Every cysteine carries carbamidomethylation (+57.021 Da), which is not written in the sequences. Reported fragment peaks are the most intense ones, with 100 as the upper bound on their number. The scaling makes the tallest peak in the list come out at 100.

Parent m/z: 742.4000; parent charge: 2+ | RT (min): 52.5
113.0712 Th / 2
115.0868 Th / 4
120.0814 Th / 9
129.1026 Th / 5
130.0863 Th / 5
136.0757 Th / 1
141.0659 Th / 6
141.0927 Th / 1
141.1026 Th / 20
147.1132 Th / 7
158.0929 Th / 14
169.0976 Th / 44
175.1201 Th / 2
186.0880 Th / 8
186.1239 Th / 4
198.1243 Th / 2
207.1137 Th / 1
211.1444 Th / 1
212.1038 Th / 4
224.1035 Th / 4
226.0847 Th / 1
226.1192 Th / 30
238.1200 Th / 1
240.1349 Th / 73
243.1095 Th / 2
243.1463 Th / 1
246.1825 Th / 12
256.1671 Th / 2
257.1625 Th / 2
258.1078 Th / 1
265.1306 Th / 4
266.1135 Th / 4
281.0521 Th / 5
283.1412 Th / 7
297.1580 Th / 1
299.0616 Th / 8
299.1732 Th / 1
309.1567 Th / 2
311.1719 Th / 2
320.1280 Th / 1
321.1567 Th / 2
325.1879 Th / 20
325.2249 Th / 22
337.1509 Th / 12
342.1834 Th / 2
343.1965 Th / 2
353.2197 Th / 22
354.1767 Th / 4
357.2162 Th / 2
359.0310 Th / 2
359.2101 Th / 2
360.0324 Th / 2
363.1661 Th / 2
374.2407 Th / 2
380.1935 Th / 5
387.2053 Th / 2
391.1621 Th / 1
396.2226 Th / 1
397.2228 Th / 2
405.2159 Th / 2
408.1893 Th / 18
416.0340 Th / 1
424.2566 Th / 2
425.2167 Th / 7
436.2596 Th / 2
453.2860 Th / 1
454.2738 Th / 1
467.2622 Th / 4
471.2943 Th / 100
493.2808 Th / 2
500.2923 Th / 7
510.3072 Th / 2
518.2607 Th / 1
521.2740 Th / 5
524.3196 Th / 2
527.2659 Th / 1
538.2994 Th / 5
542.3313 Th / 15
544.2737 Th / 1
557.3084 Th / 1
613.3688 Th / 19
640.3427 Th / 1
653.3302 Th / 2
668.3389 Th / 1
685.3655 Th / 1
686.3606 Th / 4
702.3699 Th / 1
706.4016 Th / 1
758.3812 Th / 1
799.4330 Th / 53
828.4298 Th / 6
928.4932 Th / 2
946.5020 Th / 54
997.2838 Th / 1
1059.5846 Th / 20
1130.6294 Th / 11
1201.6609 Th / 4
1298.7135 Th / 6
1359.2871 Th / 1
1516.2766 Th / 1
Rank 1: NAPAALFGEAAPQVK (0.99)
PTMs: none
Elemental formula: C67H106N18O20
Monoisotopic mass: 1482.7831 Da
Mass error: +1.6 ppm
Bonds covered: 12 of 14
From protein: Coiled-coil domain-containing protein 120 (CCDC120, Q96HB5)
Organism: Homo sapiens
Stretches of unproven order: N1-A2, G8-E9
Identified fragments:
147.1132	y1
246.1825	y2
374.2407	y3
471.2943	y4
542.3313	y5
613.3688	y6
799.4330	y8
946.5020	y9
1059.5846	y10
1130.6294	y11
1201.6609	y12
1298.7135	y13
186.0880	b2
283.1412	b3
354.1767	b4
425.2167	b5
538.2994	b6
685.3655	b7
129.1026	y1-H2O
130.0863	y1-NH3
357.2162	y3-NH3
453.2860	y4-H2O
928.4932	y9-H2O
265.1306	b3-H2O
266.1135	b3-NH3
337.1509	b4-NH3
408.1893	b5-NH3
521.2740	b6-NH3
668.3389	b7-NH3
158.0929	a2
397.2228	a5
510.3072	a6
141.1026	int(AP-CO)
169.0976	int(AP)
198.1243	int(PQ-CO)
226.1192	int(PQ)
240.1349	int(APA)
256.1671	int(AAL)
258.1078	int(GEA)
297.1580	int(APQ)
311.1719	int(APAA)
325.1879	int(PQV)
353.2197	int(PAAL)
396.2226	int(APQV)
557.3084	int(PAALFG)
120.0814	immonium F

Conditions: Sample species: Homo sapiens. How were the ions fragmented? By HCD.